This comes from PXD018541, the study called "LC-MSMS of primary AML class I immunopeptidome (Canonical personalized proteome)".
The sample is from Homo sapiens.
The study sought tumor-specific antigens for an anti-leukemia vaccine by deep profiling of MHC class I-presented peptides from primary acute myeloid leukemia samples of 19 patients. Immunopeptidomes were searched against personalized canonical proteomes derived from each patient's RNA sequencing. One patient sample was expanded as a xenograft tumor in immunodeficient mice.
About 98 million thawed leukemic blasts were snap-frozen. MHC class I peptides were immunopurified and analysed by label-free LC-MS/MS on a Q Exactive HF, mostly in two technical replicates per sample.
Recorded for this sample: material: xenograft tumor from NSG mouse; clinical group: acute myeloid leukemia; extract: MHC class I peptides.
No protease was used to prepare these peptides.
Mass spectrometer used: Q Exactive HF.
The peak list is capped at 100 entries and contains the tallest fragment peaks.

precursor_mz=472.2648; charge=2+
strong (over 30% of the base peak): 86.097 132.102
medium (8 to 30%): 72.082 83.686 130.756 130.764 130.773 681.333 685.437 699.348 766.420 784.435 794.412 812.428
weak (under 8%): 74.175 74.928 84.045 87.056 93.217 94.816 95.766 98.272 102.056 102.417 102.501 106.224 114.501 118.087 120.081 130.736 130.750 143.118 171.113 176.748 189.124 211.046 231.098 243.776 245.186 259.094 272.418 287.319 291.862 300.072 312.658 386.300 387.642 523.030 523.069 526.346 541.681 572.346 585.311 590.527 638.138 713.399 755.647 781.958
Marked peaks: 84.05: imm E-H2O, 86.10: imm L/I, 102.06: a1, 132.10: y1, 143.12: int. GL-CO, 171.11: int. GL, 231.10: a2, 245.19: y2, 259.09: b2, 312.66: b6-H2O++, 572.35: y6, 681.33: b7-H2O, 685.44: y7, 699.35: b7, 784.44: a8, 794.41: b8-H2O, 812.43: b8
Proposed sequence: EEIRGGGLL
Certainty: fairly confident, 95%
Monoisotopic mass: 942.5134 Da
Error: +1.7 ppm
Explained intensity: 64%
Backbone bonds with an ion: 4 of 8
Order taken from the database: R4-G7